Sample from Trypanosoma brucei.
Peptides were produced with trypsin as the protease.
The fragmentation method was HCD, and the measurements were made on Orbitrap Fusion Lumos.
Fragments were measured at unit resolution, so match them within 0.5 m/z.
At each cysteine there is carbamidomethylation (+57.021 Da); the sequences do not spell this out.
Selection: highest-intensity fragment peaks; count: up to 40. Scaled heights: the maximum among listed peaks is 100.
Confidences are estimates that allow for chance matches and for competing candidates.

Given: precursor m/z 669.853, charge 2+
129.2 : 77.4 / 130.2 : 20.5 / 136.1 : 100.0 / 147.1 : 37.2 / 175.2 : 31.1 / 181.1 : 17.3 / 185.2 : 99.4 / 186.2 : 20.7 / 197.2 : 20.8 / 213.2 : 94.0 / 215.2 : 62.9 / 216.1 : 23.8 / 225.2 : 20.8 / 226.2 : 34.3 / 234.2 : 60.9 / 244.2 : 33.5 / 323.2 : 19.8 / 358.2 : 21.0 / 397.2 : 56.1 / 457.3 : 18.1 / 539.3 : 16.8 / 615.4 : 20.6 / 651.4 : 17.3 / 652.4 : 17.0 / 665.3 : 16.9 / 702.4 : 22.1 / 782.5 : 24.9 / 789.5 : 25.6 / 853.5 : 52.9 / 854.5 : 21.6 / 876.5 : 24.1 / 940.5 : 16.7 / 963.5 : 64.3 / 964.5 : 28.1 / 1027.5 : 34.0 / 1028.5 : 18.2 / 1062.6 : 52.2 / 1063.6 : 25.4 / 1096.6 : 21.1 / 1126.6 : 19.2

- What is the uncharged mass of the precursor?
  1337.691 Da, i.e. (m/z − 1.00728) × 2.

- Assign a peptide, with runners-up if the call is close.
  1. EIDKATNAVYSK, probability 99%

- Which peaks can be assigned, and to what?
  m/z 129.2: y1-H2O
m/z 136.1: immonium Y
m/z 147.1: y1
m/z 215.2: a2
m/z 225.2: b2-H2O
m/z 234.2: y2
m/z 358.2: b3
m/z 397.2: y3
m/z 539.3: b5-H2O
m/z 782.5: y7
m/z 853.5: y8
m/z 854.5: y8 isotope
m/z 1096.6: y10

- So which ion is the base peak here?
  The peak at m/z 136.1 is the ion immonium Y, which here means the immonium ion of tyrosine.